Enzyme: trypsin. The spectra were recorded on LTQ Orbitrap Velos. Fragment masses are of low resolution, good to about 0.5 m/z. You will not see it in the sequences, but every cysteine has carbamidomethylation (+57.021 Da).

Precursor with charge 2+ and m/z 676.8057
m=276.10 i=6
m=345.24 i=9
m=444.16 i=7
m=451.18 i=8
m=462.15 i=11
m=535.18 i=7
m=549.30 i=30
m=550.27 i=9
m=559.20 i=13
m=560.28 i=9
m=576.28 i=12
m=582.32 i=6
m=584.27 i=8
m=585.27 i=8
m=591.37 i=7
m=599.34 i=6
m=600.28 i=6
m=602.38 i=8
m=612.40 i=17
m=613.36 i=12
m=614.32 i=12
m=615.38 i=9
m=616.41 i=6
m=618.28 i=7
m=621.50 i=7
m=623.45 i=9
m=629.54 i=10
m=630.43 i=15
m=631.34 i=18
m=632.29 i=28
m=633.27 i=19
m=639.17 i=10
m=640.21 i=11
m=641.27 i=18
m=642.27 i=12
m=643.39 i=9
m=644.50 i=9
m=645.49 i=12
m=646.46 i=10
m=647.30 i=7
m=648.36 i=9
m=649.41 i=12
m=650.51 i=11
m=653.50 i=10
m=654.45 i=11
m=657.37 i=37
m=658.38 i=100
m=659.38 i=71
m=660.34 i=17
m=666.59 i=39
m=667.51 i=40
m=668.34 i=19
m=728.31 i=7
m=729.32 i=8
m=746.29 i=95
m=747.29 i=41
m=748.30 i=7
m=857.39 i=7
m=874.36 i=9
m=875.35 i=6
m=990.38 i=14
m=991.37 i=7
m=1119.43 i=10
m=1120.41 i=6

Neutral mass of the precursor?
The m/z less the proton mass (1.00728), all multiplied by 2, is 1351.597 Da.

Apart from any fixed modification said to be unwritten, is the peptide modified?
Yes - cyclisation to pyroglutamate on the N-terminus.

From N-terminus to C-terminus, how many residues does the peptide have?
12 residues.

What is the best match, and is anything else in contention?
[-17.0265]-QGYFKPNGDESK
Match confidence: high

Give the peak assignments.
345.24 y3-H2O, 451.18 a4, 462.15 b4-NH3, 535.18 y5, 621.50 y11(2+), 631.34 y6-H2O, 632.29 y6-NH3, 649.41 y6, 667.51 prec-H2O(2+), 728.31 y7-H2O, 729.32 y7-NH3, 746.29 y7, 747.29 y7+i, 874.36 y8, 990.38 b9, 991.37 b9+i, 1119.43 b10, 1120.41 b10+i